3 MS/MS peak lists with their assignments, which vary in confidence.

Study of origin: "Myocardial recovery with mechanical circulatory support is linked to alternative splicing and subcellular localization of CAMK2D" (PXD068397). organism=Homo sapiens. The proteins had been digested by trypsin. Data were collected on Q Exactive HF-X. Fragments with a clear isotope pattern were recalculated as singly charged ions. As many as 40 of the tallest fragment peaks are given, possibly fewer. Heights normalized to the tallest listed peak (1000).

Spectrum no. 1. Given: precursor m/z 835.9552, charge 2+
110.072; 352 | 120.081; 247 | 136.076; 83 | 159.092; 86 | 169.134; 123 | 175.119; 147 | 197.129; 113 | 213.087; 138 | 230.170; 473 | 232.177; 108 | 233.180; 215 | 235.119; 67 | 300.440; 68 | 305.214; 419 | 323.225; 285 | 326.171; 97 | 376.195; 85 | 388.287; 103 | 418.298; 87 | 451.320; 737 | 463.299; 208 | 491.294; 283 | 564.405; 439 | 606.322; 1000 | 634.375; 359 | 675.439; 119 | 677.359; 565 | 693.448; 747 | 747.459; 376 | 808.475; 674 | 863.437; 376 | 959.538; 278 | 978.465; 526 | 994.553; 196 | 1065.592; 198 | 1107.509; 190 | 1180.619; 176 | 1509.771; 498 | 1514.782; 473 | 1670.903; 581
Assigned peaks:
451.320  y1
564.405  y2
693.448  y3
808.475  y4
994.553  y5
1065.592  y6
1180.619  y7
491.294  b1
606.322  b2
677.359  b3
863.437  b4
978.465  b5
1107.509  b6
675.439  y3-H2O
463.299  a1
1670.903  precursor
159.092  imm W
305.214  cleaved tag
Suggested sequence: (+304.21)-WDAWN(+0.98)ELK(+304.21), probability 99%
Stretches of unproven order: none

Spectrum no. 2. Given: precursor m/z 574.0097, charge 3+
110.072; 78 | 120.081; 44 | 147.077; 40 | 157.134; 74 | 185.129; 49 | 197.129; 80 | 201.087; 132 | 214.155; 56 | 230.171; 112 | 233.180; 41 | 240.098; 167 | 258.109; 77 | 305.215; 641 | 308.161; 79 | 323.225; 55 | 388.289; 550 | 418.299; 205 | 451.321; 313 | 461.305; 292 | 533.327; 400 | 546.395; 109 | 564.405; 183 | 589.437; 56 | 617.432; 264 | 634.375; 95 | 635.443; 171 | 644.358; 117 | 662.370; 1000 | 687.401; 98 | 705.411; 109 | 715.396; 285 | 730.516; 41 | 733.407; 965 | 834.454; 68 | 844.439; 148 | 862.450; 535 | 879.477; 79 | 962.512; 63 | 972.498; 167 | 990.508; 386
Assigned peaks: nothing assigned
Suggested sequence: none found

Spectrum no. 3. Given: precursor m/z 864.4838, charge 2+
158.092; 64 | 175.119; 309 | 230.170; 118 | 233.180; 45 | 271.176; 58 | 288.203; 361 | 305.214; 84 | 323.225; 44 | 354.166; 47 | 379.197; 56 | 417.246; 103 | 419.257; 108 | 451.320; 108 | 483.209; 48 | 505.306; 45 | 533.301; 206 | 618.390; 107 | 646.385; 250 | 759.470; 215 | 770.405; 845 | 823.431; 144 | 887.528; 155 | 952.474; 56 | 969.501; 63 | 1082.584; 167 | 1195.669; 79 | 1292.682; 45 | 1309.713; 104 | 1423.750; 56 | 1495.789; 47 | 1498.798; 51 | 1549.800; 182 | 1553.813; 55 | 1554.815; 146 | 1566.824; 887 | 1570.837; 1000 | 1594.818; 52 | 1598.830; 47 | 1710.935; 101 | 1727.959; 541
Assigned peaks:
175.119  y1
288.203  y2
417.246  y3
770.405  y6
969.501  y8
1082.584  y9
1195.669  y10
1309.713  y11
419.257  b1
533.301  b2
646.385  b3
759.470  b4
887.528  b5
158.092  y1-NH3
271.176  y2-NH3
823.431  y7-H2O
952.474  y8-NH3
1292.682  y11-NH3
1423.750  b10-NH3
505.306  a2
618.390  a3
1727.959  precursor
354.166  internal-E(-18.01)LE
483.209  internal-E(-18.01)LEE
305.214  cleaved tag
Suggested sequence: (+304.21)-NNLLQAE(-18.01)LEELR, probability 45%; alternatively (+304.21)-NNLLQAELE(-18.01)ELR, probability 45%; alternatively none of these, probability 10%